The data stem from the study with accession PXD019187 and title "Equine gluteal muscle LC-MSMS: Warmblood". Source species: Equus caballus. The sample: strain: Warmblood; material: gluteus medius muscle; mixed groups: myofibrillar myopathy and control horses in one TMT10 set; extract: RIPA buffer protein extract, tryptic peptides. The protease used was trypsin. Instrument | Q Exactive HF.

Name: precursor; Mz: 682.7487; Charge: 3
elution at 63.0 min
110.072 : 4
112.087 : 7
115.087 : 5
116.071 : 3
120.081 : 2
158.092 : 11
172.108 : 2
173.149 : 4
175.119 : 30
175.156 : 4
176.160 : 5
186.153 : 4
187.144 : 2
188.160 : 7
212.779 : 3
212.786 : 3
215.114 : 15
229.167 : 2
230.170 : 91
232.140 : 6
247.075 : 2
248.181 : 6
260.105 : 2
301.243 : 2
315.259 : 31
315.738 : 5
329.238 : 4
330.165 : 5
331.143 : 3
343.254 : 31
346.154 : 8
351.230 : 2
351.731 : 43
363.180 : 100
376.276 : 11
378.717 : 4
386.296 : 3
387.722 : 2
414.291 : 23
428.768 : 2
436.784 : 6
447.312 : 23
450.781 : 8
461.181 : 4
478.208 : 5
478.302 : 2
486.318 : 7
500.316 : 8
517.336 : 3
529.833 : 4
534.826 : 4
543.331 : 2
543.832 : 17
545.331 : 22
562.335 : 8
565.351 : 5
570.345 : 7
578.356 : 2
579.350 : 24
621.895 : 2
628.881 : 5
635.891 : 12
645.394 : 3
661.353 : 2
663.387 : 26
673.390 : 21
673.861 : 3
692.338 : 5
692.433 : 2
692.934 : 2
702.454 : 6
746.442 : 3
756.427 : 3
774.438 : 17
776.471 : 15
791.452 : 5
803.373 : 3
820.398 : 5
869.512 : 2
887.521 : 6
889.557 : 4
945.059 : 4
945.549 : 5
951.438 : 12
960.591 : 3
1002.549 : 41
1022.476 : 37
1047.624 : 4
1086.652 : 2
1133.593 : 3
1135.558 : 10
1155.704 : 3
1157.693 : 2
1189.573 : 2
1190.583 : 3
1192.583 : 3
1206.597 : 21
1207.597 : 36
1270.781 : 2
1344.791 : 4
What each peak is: y1 376.276 | y2 447.312 | y3 562.335 | y4 663.387 | y5 776.471 | y6 889.557 | y7 960.591 | y8 1047.624 | y11 1344.791 | b2 702.454 | b2 2+ 351.731 | b4 2+ 450.781 | b5 2+ 500.316 | b6 1086.652 | b6 2+ 543.832 | b7 1157.693 | b7 2+ 579.350 | b8 1270.781 | b8 2+ 635.891 | b9 2+ 692.433 | b6-H2O 2+ 534.826 | b7-H2O 2+ 570.345 | internal ITD 330.165 | cleaved tag 230.170 | b9 2+ iso1 692.934
Possible sequences:
- (+229.16)-K(+229.16)DPTVSALITDAK(+229.16) (confidence 0.99)
Mods: a TMT 6/10/11-plex tag on the N-terminus, a TMT 6/10/11-plex tag on K1 and a TMT 6/10/11-plex tag on K13; Chemical formula: C83[13C]12H163N18[15N]3O27; Monoisotopic mass: 2045.2341 Da; Error: -4.8 ppm; Share of listed intensity explained: 33%; Precursor neutral mass: 2045.224 Da; Stretches of unproven order: K1-D2, P3-T4
Looks chimeric with: (+229.16)-IAMQTLDMGR/2 at m/z 682.86, with y1 175.119 | y2 232.140 | y3 363.180 | b2 414.291 | y4 478.208 | b3 545.331 | b4 673.390 | y6 692.338 | b5 774.438 | y7 820.398 | b6 887.521 | y8 951.438 | b7 1002.549 | y9 1022.476 | b8 1133.593